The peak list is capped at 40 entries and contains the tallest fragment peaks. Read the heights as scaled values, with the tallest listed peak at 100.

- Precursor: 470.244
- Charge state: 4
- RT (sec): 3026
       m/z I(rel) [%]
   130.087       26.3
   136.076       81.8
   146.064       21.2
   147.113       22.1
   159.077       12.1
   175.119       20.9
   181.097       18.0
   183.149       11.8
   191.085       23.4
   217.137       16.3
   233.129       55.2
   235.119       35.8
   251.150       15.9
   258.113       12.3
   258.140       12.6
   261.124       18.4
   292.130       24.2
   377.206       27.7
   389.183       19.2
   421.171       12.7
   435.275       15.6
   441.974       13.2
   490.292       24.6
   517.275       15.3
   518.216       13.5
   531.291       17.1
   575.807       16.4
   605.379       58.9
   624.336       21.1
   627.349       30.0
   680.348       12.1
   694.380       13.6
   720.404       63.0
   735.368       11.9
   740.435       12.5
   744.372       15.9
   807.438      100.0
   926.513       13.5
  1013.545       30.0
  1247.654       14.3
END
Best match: LPYQEPHSWIHLTEK
Confidence: firm
Not ruled out: n/a
Mods: none
Intensity explained: 41%
Cleavages seen: 10 of 14
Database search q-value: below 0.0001
Stretches of unproven order: P2-E5, T13-E14
Fragment assignments:
| m/z | ion |
|---|---|
| 147.113 | y1 |
| 377.206 | y3 |
| 490.292 | y4 |
| 627.349 | y5 |
| 740.435 | y6 |
| 926.513 | y7 |
| 1013.545 | y8 |
| 575.807 | y9++ |
| 1247.654 | y10 |
| 624.336 | y10++ |
| 441.974 | y14++++ |
| 130.087 | y1-NH3 |
| 680.348 | y11-NH3++ |
| 744.372 | y12-NH3++ |
| 183.149 | a2 |
| 389.183 | internal PYQ |
| 421.171 | internal YQE |
| 136.076 | imm Y |
Likely also present: MSDGLFLR (2+), giving y1 175.119, y3 435.275, y5 605.379, y6 720.404, y7 807.438

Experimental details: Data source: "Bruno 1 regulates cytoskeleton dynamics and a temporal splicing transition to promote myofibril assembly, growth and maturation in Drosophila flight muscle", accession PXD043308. Sample from Drosophila melanogaster. Experimental condition: material: flight muscle. Enzyme used for proteolysis: trypsin. The peptide ions were fragmented by HCD; the mass spectrometer was Q Exactive HF.